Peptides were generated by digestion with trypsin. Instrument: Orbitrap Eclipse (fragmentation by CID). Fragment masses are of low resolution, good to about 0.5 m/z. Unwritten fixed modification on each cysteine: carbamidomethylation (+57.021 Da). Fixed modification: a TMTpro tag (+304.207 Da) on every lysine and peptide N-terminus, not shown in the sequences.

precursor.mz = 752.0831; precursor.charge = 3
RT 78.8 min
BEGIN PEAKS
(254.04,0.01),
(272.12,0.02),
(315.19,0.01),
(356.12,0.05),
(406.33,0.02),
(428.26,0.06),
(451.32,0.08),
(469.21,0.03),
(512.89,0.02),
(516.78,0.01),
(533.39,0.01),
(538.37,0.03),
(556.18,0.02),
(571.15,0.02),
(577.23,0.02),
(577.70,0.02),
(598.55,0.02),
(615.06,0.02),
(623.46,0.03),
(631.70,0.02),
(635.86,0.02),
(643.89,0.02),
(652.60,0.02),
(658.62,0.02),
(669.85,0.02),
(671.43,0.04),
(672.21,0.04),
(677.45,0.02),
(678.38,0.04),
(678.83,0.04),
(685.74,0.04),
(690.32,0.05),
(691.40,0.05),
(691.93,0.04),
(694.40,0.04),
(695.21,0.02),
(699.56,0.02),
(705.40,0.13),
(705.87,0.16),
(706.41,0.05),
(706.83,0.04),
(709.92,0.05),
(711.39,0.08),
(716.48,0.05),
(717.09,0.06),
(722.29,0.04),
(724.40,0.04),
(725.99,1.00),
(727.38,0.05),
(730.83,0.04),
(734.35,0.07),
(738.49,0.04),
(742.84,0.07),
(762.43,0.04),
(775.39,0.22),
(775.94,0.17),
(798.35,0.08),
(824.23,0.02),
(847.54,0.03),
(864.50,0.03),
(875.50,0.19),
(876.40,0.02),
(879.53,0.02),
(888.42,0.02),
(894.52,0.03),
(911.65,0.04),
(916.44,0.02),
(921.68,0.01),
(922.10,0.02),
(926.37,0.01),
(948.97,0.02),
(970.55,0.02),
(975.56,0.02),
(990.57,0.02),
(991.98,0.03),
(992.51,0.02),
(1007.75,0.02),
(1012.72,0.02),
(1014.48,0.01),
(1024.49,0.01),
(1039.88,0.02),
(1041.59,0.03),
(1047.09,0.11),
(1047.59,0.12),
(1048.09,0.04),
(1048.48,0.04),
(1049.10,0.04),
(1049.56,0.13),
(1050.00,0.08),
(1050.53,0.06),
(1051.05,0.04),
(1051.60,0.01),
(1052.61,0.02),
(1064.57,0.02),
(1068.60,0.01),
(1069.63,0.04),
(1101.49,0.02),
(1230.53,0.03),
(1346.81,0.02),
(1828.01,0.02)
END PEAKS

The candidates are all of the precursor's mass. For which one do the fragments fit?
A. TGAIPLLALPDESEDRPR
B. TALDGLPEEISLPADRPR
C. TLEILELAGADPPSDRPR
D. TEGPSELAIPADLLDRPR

TALDGLPEEISLPADRPR, option B.

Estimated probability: 99%
Fragment assignments:
775.39,y(14)++
875.50,b(6)
705.40,b(4)
711.39,y(6)
428.26,y(3)
690.32,y(12)++
694.40,y(6)-NH3
762.43,b(5)
1230.53,b(9)
991.98,b(16)++
894.52,y(8)-NH3
695.21,y(6)-NH3 13C
512.89,y(9)++
272.12,y(2)
577.23,y(10)++
876.40,b(6) 13C